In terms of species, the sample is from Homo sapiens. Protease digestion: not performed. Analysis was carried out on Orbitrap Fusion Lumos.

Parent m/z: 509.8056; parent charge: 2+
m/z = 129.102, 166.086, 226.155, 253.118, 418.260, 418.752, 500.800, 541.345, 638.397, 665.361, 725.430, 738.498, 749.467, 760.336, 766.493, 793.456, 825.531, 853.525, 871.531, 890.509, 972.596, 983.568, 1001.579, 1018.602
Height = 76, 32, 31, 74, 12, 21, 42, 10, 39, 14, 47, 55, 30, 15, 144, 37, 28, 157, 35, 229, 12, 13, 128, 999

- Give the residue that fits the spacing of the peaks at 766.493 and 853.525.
  The gap equals 87.032 and corresponds to serine (S), which has a residue mass of 87.032.

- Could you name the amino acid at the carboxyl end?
  Phenylalanine (F)

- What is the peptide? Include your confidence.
  1) KPKKGGGISF (prob. 99%)

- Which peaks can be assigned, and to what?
  166.086 (y1+); 226.155 (b2+); 253.118 (y2+); 418.260 (b9-H2O++); 418.752 (b9-NH3++); 500.800 (prec-H2O++); 665.361 (y7+); 738.498 (a8+); 749.467 (b8-NH3+); 766.493 (b8+); 793.456 (y8+); 825.531 (a9+); 853.525 (b9+); 890.509 (y9+); 1018.602 (prec+)

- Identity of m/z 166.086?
  That peak, m/z 166.086, is y1+: the last residue (F), charge 1+.

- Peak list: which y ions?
  y1, y2, y7, y8 and y9.

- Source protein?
  Developmentally-regulated GTP-binding protein 2 (DRG2, P55039), residues 180 to 189.